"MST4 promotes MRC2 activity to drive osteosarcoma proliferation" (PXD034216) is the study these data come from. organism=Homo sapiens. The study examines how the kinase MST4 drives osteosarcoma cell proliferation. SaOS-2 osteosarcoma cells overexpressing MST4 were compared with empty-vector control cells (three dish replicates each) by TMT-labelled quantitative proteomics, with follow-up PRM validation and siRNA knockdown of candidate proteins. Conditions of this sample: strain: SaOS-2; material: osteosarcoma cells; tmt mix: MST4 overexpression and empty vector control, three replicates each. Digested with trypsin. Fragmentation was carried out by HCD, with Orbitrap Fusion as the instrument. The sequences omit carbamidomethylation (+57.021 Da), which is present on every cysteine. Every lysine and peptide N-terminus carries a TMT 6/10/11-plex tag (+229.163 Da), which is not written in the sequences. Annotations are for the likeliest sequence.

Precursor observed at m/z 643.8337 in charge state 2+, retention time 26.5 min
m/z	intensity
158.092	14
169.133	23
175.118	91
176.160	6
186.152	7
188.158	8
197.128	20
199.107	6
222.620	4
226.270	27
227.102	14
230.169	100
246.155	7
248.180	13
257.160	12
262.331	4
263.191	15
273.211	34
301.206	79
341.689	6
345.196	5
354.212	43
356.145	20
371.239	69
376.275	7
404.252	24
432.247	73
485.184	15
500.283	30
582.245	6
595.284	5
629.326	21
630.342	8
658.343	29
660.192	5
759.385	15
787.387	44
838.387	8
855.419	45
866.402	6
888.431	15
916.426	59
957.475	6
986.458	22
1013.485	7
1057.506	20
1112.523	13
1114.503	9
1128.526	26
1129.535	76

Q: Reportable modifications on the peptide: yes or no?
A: Nope.

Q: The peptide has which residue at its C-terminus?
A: The residue is arginine (R).

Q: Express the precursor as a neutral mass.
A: With 1.00728 as the proton mass, (m/z − 1.00728) × 2 = 1285.653 Da.

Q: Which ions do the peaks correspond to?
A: y1 +R (175.118); y3 +PV (371.239); y4 +E (500.283); y5 +E (629.326); y7 +PE (855.419); y8 +M (986.458); b1 +A (301.206); b2 +M (432.247); b4 +PE (658.343); b5 +E (787.387); b6 +E (916.426); b7 +P (1013.485); y1-NH3 (158.092); y2-NH3 (257.160); y3-NH3 (354.212); y7-NH3 (838.387); a1 (273.211); a2 (404.252); a5 (759.385); a6 (888.431); int PV-CO (169.133); int PV (197.128); int PE-CO (199.107); int PE (227.102); int PEE (356.145); int PEEE (485.184); whole tag (230.169)

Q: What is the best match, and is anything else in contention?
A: {"AMPEEEPVR": "firm, 99%"}

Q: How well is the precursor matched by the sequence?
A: The calculated value is m/z 643.8342, and the resulting error is -0.8 ppm.

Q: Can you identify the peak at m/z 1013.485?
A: Peak at m/z 1013.485, assigned b7: the first 7 residues (AMPEEEP), charge 1+.